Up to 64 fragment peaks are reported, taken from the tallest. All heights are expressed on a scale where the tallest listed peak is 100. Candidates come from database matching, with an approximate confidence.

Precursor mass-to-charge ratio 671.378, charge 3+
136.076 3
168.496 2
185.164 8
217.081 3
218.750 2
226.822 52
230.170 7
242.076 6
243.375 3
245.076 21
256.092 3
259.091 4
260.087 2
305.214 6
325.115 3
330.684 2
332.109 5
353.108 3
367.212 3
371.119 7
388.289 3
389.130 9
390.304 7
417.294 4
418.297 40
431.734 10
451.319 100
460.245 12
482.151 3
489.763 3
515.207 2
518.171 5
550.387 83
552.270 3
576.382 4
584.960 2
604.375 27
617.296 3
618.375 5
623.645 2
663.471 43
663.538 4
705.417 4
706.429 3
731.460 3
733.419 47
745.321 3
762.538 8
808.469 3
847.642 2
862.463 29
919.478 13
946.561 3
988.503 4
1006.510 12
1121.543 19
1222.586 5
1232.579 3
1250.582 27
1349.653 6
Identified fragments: 451.319 y1 +K[TMTpro], 550.387 y2 +V, 663.471 y3 +L, 762.538 y4 +V, 418.297 b1 +[TMTpro]-I, 604.375 b2 +W, 733.419 b3 +E, 862.463 b4 +E, 919.478 b5 +G, 1006.510 b6 +S, 1121.543 b7 +D, 1250.582 b8 +E, 1349.653 b9 +V, 988.503 b6-H2O, 1232.579 b8-H2O, 390.304 a1, 576.382 a2, 705.417 a3, 1222.586 a8, 217.081 internal DE-CO, 242.076 internal GSD-H2O, 245.076 internal DE, 259.091 internal EE, 260.087 internal GSD, 332.109 internal SDE, 389.130 internal EGSD, 305.214 whole tag
Proposed sequence: [TMTpro]-IWEEGSDEVLVK[TMTpro] (prob. 0.99)
Elemental formula: C79[13C]14H148N16[15N]4O28 | Calculated mass: 2011.1123 Da | Matched intensity: 75% | Cleavages seen: 11 of 11

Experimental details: The digestion used trypsin. Instrument of acquisition: Orbitrap Fusion Lumos.